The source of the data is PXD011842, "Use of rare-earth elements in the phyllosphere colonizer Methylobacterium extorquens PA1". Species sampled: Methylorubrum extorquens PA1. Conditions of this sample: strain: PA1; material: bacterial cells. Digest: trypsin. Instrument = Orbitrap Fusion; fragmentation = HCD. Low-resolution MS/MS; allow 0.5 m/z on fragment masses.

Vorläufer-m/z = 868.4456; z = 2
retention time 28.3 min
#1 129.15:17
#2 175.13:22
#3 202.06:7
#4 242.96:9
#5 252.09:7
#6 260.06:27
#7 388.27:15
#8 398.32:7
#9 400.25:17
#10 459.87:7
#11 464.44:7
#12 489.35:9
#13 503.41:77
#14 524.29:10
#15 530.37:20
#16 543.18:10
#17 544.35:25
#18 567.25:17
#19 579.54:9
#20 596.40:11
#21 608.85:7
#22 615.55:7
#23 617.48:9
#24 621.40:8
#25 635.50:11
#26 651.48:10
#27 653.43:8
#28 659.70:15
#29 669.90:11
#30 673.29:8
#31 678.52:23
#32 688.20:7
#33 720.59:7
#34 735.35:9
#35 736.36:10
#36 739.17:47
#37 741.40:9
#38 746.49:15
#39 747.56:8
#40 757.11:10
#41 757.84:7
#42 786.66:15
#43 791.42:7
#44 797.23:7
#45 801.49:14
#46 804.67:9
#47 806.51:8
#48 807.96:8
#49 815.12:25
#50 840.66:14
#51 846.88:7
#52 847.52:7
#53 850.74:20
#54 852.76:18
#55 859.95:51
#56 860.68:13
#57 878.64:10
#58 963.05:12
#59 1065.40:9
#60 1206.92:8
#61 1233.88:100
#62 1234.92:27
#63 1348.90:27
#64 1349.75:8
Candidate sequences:
1. MQKDPNYLTDNKIR (confidence 0.99)
Modifications: none
Monoisotopic mass: 1734.8723 Da
Error: +2.5 ppm
Bonds covered: 6 of 13
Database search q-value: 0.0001
Protein match: L,D-transpeptidase family protein (KEC54_08040, A0A1P8QIM4)
Stretches of unproven order: M1-Q2, P5-L8, T9-D10, N11-I13
Annotated peaks: y10 1233.88, b4 503.41, y12^2+ 739.17, y11 1348.90, b2 260.06, y10 isotope 1234.92, y1 175.13, y4 530.37, y6 746.49, b3 388.27, y10^2+ 617.48, b2-NH3 242.96, y6 isotope 747.56, y11 isotope 1349.75, y3-H2O 398.32